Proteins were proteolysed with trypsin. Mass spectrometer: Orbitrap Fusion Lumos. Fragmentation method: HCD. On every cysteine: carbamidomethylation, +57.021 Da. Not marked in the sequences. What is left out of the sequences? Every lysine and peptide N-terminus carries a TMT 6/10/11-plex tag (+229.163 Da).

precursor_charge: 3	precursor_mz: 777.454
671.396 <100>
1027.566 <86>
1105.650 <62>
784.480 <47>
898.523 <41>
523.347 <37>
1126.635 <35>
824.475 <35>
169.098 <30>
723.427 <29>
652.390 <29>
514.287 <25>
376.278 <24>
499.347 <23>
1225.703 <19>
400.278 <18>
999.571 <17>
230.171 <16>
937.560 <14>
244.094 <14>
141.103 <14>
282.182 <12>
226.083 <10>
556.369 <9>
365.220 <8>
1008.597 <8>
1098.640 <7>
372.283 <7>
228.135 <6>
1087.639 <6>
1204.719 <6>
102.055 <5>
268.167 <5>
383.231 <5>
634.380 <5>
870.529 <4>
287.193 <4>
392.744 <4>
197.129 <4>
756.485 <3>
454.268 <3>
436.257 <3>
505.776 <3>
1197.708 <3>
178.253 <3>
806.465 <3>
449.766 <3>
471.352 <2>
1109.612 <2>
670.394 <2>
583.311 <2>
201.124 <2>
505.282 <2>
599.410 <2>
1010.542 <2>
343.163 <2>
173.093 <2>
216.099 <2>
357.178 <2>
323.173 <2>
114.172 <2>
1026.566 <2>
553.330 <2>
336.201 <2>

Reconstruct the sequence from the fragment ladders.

Neutral mass 2329.340 Da (precursor m/z 777.454, 3+).

From the C-terminus, the y series, with water plus one proton (19.018) as its origin:
y1 376.278: +357.260 = K(+229.16)
y2 523.347: +147.069 = F
y3 652.390: +129.043 = E
y4 723.427: +71.037 = A
y5 824.475: +101.048 = T
y6 937.560: +113.085 = L/I
y7 1008.597: +71.037 = A
y8 1105.650: +97.053 = P
y9 1204.719: +99.069 = V
Intact peptide (MH+) less the final y ion: 1125.63 = a gap, not read here

b series | from N-terminus | start H+ (1.007):
b1 287.193: +286.186 = G with the terminal +229.16
b2 400.278: +113.085 = L/I
b3 499.347: +99.069 = V
b4 556.369: +57.022 = G
b5 671.396: +115.027 = D
b6 784.480: +113.084 = L/I
b7 898.523: +114.043 = N
b8 1027.566: +129.043 = E
b9 1126.635: +99.069 = V
b10 1225.703: +99.068 = V

The spectrum matches GIVGDLNEVVPALTAEFK, whose calculated mass is 2329.330 Da. Telling L from I takes more than these masses.

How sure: confident
Peak identities: [(376.278, "y1"), (523.347, "y2"), (652.390, "y3"), (723.427, "y4"), (824.475, "y5"), (937.560, "y6"), (1008.597, "y7"), (1105.650, "y8"), (553.330, "y8++"), (1204.719, "y9"), (287.193, "b1"), (400.278, "b2"), (499.347, "b3"), (556.369, "b4"), (671.396, "b5"), (784.480, "b6"), (898.523, "b7"), (1027.566, "b8"), (1126.635, "b9"), (1225.703, "b10"), (634.380, "y3-H2O"), (806.465, "y5-H2O"), (1087.639, "y8-H2O"), (1010.542, "b8-NH3"), (1109.612, "b9-NH3"), (372.283, "a2"), (471.352, "a3"), (756.485, "a6"), (870.529, "a7"), (999.571, "a8"), (1098.640, "a9"), (1197.708, "a10"), (141.103, "internal PA-CO"), (169.098, "internal PA"), (173.093, "internal TA"), (197.129, "internal VP"), (216.099, "internal NE-CO"), (226.083, "internal NE-H2O"), (228.135, "internal LN"), (244.094, "internal NE"), (268.167, "internal VPA"), (282.182, "internal PAL"), (343.163, "internal DLN"), (357.178, "internal LNE"), (383.231, "internal PALT"), (454.268, "internal PALTA"), (583.311, "internal PALTAE"), (102.055, "immonium E"), (230.171, "intact tag")]